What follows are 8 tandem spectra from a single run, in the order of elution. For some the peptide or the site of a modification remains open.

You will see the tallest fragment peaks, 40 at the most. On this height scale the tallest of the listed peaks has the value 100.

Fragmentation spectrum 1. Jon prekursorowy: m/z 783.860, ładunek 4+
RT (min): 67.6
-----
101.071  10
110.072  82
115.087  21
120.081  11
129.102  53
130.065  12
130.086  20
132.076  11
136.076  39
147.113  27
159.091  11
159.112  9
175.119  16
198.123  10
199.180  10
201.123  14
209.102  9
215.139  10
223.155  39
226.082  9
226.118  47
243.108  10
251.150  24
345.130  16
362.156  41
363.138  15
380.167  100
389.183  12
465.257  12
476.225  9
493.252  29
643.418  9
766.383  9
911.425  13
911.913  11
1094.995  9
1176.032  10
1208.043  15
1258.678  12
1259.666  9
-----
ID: NQHIPQYC(cam)GSC(cam)WAHASTSAM(ox)ADRINIK
Reliability: 0.60
Not ruled out: none of these (confidence 0.40)
Interpreted peaks:
b3 380.167
immonium H 110.072
y1-H2O 129.102
int. PQ 226.118
b3-H2O 362.156
int. HI-CO 223.155
immonium Y 136.076
b4 493.252
y1 147.113
int. HI 251.150
y1-NH3 130.086
b3-NH3 363.138
y21^2 1208.043
int. PQY 389.183
y12-CH4SO 1258.678
a4 465.257
immonium W 159.091
int. PQ-CO 198.123
y21-CH4SO^2 1176.032
immonium Q 101.071
b2 243.108
b2-NH3 226.082
int. AH 209.102
b4-NH3 476.225
y5 643.418

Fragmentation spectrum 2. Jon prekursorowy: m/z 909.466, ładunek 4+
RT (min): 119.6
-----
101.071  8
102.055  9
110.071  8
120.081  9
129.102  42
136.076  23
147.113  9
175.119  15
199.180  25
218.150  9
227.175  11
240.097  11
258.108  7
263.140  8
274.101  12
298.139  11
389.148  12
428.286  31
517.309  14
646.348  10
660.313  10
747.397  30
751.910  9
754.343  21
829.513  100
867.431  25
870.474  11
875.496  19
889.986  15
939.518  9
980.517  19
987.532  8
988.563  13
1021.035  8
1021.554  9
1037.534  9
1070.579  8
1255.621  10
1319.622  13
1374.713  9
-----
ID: NPQREEIIGN(deam)GEQQYVYLKDGDVIKTEGATLR
Reliability: 0.55
Not ruled out: NPQREEIIGNGEQQ(deam)YVYLKDGDVIKTEGATLR (confidence 0.15); NPQREEIIGNGEQ(deam)QYVYLKDGDVIKTEGATLR (confidence 0.10); NPQREEIIGNGEQQYVYLKDGDVIKTEGATLR picked at isotope +1 (confidence 0.05)
Interpreted peaks under the best match:
y7 747.397
b7 867.431
immonium Y 136.076
b6 754.343
y8 875.496
b8 980.517
y1 175.119
y16^2 889.986
y5 517.309
y9 988.563
int. EGA-H2O 240.097
y6 646.348
y17^2 939.518
immonium E 102.055
y14^2 751.910
b9 1037.534
y13 1374.713
immonium Q 101.071
y18^2 1021.035
int. EGA 258.108

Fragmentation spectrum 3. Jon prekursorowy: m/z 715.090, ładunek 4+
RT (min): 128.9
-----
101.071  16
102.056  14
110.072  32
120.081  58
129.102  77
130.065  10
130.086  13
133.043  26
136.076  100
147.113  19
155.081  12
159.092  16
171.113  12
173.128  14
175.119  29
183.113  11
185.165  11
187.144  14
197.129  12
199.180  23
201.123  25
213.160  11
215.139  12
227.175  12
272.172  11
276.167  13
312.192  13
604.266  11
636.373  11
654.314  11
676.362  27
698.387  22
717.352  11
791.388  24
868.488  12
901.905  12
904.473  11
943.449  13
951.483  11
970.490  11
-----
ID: EVKPTVQC(cam)IC(cam)MNLQDHLN(deam)GLTETR
Reliability: 0.90
Not ruled out: none
Interpreted peaks:
immonium H 110.072
y1 175.119
y6 676.362
immonium C(cam) 133.043
a2 201.123
y7 791.388
immonium Q 101.071
a1 102.056
y2 276.167
y15^2 901.905
b6-H2O 636.373
y8 904.473

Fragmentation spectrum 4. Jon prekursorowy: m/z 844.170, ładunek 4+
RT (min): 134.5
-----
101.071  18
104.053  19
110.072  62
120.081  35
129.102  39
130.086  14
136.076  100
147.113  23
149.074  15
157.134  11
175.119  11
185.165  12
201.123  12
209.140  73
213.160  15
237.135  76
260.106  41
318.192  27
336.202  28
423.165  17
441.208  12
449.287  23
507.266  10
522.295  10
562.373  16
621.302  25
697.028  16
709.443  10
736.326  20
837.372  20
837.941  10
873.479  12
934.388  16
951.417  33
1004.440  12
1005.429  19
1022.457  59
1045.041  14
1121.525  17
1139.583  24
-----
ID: HVVILFTHKEDLGGQALDDYVANTDNC(cam)SLK picked at isotope +1
Reliability: 0.90
Not ruled out: none
Interpreted peaks:
immonium Y 136.076
b2 237.135
a2 209.140
immonium H 110.072
y9 1022.457
y1-H2O 129.102
immonium F 120.081
y8 951.417
b3 336.202
b3-H2O 318.192
y5 621.302
b4 449.287
y1 147.113
y6 736.326
y7 837.372
y9-NH3 1005.429
immonium Q 101.071
y10 1121.525
y8-NH3 934.388
b19^3 697.028
b5 562.373
int. VI 213.160
y1-NH3 130.086
b19^2 1045.041
int. SL 201.123
b16^2 873.479
int. VI-CO 185.165
y9-H2O 1004.440
y4 507.266
b15^2 837.941
b6 709.443

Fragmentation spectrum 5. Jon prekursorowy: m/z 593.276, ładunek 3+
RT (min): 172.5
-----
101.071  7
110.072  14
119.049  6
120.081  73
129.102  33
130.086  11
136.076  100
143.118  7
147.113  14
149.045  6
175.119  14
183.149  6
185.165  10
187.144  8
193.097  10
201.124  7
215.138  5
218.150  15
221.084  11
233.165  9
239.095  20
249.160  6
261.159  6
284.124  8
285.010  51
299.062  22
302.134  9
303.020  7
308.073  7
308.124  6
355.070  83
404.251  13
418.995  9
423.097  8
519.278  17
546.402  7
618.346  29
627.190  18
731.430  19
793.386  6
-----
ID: M(ox)C(cam)DFGISGYLVDSVAK
Reliability: 0.99
Not ruled out: none
Interpreted peaks:
immonium Y 136.076
immonium F 120.081
y1-H2O 129.102
y6 618.346
y7 731.430
b5 627.190
y5 519.278
y2 218.150
y1 147.113
y4 404.251
y1-NH3 130.086
int. VDS 302.134
int. VDS-H2O 284.124
b3 423.097
y2-NH3 201.124
b2 308.073
int. SGY 308.124

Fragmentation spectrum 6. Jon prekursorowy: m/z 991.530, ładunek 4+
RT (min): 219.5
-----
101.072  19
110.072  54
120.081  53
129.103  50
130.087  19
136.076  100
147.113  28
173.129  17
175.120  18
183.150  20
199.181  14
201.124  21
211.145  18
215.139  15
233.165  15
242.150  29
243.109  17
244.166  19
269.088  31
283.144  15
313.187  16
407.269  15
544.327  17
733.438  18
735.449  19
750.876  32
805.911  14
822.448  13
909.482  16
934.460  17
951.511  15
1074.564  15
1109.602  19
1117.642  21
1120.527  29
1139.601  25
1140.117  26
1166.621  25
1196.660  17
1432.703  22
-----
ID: LSAQLTHASSLGYNGAILQALAVHLALQGESSSEHFLK picked at isotope +1
Reliability: 0.85
Not ruled out: none of these (confidence 0.15)
Interpreted peaks:
immonium Y 136.076
immonium H 110.072
immonium F 120.081
y1-H2O 129.103
b15^2 750.876
y10 1120.527
int. QL 242.150
y1 147.113
b12 1166.621
y21^2 1139.601
y13 1432.703
b2 201.124
y1-NH3 130.087
immonium Q 101.072
a3 244.166
b11 1109.602
y4 544.327
a2 173.129
int. NGA 243.109
y8 934.460
int. AQL 313.187
b9 909.482
y7^3 283.144
y20-NH3^2 1074.564
y3 407.269
int. LT 215.139
b8 822.448

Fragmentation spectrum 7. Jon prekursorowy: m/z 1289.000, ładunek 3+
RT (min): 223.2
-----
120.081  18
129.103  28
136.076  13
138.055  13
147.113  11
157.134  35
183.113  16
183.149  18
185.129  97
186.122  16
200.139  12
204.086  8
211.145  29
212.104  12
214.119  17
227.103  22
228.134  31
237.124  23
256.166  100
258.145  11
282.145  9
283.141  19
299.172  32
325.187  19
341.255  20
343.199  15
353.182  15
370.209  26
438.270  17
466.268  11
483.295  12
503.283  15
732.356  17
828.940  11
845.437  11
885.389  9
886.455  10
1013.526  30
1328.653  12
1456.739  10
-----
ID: LAALNPESNTAGLDIFAKFSAYIKNSNPALNDNLEK picked at isotope +1
Reliability: 0.85
Not ruled out: none of these (confidence 0.15)
Interpreted peaks:
b3 256.166
b2 185.129
a2 157.134
int. ALN 299.172
int. LN 228.134
y9 1013.526
y1-H2O 129.103
int. AALN 370.209
int. PE 227.103
int. LNP 325.187
int. NPA 283.141
immonium F 120.081
y6 732.356
y4 503.283
int. TAGL 343.199
immonium Y 136.076
int. NP 212.104
int. AK 200.139
b5 483.295
y12 1328.653
y1 147.113
y7 845.437
b5-NH3 466.268
y2-H2O 258.145
y13 1456.739

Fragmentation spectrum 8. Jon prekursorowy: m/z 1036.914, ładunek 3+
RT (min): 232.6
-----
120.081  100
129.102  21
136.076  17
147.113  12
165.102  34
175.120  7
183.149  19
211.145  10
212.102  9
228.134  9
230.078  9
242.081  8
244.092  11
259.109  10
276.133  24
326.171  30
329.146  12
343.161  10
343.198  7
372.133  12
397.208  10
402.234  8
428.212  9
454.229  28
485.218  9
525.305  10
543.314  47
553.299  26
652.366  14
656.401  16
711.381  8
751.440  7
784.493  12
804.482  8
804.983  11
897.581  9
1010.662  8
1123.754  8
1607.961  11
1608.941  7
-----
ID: FQPLDQVVVDNVFPNC(cam)ILLLKLPGLEK
Reliability: 0.90
Not ruled out: none
Interpreted peaks:
immonium F 120.081
y5 543.314
int. PLD 326.171
int. QPLD 454.229
int. PLDQV 553.299
b2 276.133
y1-H2O 129.102
int. PL-CO 183.149
y6 656.401
int. PLDQVV 652.366
int. VDN 329.146
y1 147.113
y7 784.493
int. PNC(cam) 372.133
y14^2+i 804.983
y14 1607.961
int. DQ 244.092
int. PGLE 397.208
y5-H2O 525.305
int. PL 211.145
b2-NH3 259.109
int. DQV 343.161
int. PN 212.102
int. VVDN 428.212
int. DN 230.078
y8 897.581
int. QV 228.134
int. PNC(cam)I 485.218
y14^2 804.482
y10 1123.754
y9 1010.662

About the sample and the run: The specimen is from Homo sapiens. The study maps proteome changes in primary human peripheral blood mononuclear cells after inflammatory stimulation and after additional treatment with the anti-inflammatory drug dexamethasone. This dataset holds only the cytoplasmic protein fractions of stimulated, dexamethasone-treated cells from three donors, each measured in several runs. Recorded for this sample: material: peripheral blood mononuclear cells; treatment: inflammatory stimulation plus dexamethasone; extract: cytoplasmic proteins. Proteolytic enzyme: trypsin. The spectra were recorded with HCD fragmentation.